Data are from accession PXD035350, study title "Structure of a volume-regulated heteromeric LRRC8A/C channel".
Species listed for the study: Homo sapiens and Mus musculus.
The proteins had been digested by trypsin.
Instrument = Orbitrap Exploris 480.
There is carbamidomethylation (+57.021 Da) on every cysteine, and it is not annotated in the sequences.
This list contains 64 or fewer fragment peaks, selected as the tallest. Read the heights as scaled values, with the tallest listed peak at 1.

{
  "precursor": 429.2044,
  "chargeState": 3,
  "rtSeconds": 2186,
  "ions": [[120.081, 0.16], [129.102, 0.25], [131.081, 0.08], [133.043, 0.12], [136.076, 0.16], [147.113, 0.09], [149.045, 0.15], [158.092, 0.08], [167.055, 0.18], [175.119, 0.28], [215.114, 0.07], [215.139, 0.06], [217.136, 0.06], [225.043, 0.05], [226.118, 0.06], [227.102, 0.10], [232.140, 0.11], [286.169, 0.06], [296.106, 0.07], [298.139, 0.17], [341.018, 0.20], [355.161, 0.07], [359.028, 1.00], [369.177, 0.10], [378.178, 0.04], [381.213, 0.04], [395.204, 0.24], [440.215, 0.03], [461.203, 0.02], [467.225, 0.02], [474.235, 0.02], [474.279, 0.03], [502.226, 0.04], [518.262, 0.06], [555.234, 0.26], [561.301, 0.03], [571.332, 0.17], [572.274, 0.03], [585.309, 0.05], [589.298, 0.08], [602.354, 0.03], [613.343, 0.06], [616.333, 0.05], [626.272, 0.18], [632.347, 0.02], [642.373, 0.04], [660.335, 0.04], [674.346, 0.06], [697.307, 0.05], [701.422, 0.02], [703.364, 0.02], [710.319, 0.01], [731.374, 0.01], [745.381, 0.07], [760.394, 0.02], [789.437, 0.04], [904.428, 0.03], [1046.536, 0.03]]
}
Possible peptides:
  KYPEAAACYGR, 0.99
Chemical formula: C56H84N16O17S
Calculated mass: 1284.5921 Da
Mass error: -0.6 ppm
Observed mass: 1284.591 Da
Identified fragments: 175.119: y1+ | 555.234: y4+ | 395.204: y3+ | 626.272: y5+ | 298.139: int. PEA | 136.076: imm Y | 133.043: imm C(cam) | 232.140: y2+ | 369.177: int. PEAA | 158.092: y1-NH3+ | 589.298: b5+ | 215.114: y2-NH3+ | 518.262: b4+ | 697.307: y6+ | 378.178: y3-NH3+ | 660.335: b6+ | 572.274: b5-NH3+ | 561.301: a5+ | 440.215: int. PEAAA | 461.203: int. YPEA | 731.374: b7+